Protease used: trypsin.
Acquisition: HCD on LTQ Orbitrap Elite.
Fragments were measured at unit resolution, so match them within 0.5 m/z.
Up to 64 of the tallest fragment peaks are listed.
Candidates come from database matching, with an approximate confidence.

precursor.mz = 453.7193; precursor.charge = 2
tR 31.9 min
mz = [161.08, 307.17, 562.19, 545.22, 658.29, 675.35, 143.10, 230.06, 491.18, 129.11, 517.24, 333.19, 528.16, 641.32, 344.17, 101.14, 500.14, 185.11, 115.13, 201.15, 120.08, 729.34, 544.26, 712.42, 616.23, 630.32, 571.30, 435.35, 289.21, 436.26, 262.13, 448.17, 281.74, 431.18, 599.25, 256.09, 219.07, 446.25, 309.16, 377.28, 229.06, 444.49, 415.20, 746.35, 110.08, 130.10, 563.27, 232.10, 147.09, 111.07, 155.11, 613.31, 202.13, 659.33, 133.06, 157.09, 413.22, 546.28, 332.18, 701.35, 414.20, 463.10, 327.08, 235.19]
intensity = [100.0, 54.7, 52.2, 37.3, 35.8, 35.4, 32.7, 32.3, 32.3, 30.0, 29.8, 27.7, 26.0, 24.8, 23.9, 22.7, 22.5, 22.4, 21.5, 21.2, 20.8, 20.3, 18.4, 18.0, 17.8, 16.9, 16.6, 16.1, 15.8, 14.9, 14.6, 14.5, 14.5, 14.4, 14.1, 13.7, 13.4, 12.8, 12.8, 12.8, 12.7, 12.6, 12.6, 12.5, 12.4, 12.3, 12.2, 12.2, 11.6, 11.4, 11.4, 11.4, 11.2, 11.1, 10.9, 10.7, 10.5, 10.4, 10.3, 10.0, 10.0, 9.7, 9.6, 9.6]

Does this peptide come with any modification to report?
No, none to report.

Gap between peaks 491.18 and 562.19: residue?
Peak-to-peak difference 71.01; matches alanine (A), residue mass 71.04.

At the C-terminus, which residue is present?
Alanine, written A.

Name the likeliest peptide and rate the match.
* NDNFALAAA - confident, 99%

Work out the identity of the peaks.
y2 +AA at 161.08, y3 +A at 232.10, y6 +FAL at 563.27, b2 +ND at 230.06, b3 +N at 344.17, b4 +F at 491.18, b5 +A at 562.19, b6 +L at 675.35, b7 +A at 746.35, y2-H2O at 143.10, b3-NH3 at 327.08, b5-NH3 at 545.22, b6-NH3 at 658.29, b7-NH3 at 729.34, imm F at 120.08, b5-NH3 13C at 546.28, b6-NH3 13C at 659.33

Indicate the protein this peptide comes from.
Proteolysis tag peptide encoded by tmRNA Clost_cellu_H10 (tmRNA Clost_cellu_H10, V6BGI4, Ruminiclostridium cellulolyticum), residues 3 to 11.

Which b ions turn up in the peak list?
b2, b3, b4, b5, b6 and b7.